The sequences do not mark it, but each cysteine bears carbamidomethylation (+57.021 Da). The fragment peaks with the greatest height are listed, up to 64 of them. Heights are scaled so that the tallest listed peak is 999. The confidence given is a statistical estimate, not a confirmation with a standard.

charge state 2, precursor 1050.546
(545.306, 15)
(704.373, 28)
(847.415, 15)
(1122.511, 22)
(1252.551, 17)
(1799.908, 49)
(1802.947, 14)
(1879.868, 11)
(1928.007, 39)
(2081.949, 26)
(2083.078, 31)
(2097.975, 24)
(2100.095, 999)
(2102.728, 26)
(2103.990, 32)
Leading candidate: TAKPFPGSVNQPATPFSPTR (0.60)
Observed mass: 2099.077 Da
Peak assignments:
y6	704.373
y17	1799.908
y18 +K	1928.007
b5	545.306
precursor	2100.095

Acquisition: Sampled organism(s): Homo sapiens. Cleaved with trypsin. The peptides were measured on timsTOF Pro. Note that fragments of known charge are reported as if singly charged.